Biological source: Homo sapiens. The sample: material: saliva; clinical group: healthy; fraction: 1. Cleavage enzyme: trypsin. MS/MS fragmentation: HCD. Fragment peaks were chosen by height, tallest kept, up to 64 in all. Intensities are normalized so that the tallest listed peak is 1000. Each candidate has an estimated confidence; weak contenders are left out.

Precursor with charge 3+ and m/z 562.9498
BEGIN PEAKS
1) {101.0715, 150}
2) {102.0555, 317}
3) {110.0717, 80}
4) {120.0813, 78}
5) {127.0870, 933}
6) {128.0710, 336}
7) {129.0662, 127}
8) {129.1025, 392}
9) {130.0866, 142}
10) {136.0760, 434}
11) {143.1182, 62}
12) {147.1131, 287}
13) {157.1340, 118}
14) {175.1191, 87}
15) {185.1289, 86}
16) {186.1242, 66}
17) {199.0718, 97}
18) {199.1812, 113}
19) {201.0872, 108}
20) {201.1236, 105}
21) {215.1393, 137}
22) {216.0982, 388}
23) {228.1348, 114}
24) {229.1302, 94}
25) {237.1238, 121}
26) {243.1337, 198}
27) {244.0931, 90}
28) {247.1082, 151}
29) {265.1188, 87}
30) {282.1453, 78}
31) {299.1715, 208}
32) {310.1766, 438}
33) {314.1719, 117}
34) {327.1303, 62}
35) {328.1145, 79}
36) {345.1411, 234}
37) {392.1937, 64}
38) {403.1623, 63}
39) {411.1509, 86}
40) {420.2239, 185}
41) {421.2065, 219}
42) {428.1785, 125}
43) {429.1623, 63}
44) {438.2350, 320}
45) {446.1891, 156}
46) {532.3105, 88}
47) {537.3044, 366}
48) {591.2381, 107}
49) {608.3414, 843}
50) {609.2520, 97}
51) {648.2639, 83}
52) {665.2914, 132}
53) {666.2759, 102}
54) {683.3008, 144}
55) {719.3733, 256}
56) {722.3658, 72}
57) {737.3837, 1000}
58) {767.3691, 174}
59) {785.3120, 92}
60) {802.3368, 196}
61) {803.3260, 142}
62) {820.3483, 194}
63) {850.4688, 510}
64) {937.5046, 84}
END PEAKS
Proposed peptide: TNETYGK[+43.0058]LEAVQYK
Assignment confidence: 0.99
Alternatives: none found
PTMs: carbamylation on K7 | Intensity explained: 72% | Bonds covered: 12 of 13 | Organism: Homo sapiens | Order taken from the database: T1-N2
Peak assignments:
101.0715,Imm-Q
102.0555,Imm-E
129.1025,y1-H2O
130.0866,y1-NH3
136.0760,Imm-Y
147.1131,y1
199.0718,b2-NH3
201.0872,internal EA
215.1393,internal LE-CO
216.0982,b2
228.1348,internal VQ
229.1302,internal GK[+43.0058]
237.1238,internal TY-CO
243.1337,internal LE
244.0931,internal NE
247.1082,internal TY-H2O
265.1188,internal TY
299.1715,internal AVQ
310.1766,y2
314.1719,internal LEA
327.1303,b3-H2O
328.1145,b3-NH3
345.1411,b3
392.1937,internal YGK[+43.0058]
420.2239,y3-H2O
421.2065,y3-NH3
428.1785,b4-H2O
429.1623,b4-NH3
438.2350,y3
446.1891,b4
537.3044,y4
591.2381,b5-H2O
608.3414,y5
609.2520,b5
648.2639,b6-H2O
666.2759,b6
719.3733,y6-H2O
737.3837,y6
820.3483,b7-NH3
850.4688,y7